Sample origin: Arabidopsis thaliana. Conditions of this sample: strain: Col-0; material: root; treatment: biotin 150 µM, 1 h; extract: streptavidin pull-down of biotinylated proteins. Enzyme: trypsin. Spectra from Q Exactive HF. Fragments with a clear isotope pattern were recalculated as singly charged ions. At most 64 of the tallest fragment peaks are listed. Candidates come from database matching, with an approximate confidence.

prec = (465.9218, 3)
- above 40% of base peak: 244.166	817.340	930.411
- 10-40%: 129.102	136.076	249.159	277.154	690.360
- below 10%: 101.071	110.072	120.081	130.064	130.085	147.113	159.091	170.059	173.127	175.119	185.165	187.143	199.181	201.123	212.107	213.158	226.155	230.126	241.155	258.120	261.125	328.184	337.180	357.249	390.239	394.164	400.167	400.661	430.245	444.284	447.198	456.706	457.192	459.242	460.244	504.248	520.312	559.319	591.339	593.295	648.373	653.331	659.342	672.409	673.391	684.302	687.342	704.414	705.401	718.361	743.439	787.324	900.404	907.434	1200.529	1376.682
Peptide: IYLVDSGGAYLPK
Estimated confidence: confident, 99%
Elemental formula: C66H102N14O19
Calculated mass: 1394.7446 Da
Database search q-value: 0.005
Cleavage: one end was not made by the enzyme
Residues the ladder does not order: I1-Y2, V4-G7, G8-A9
Peak annotations: [(129.102, "y1-18"), (130.085, "y1-17"), (136.076, "Imm-Y"), (147.113, "y1"), (226.155, "y2-18"), (244.166, "y2"), (249.159, "a2"), (277.154, "b2"), (328.184, "internal-LVD"), (357.249, "y3"), (390.239, "b3"), (460.244, "precursor-17^3"), (520.312, "y4"), (648.373, "y6")]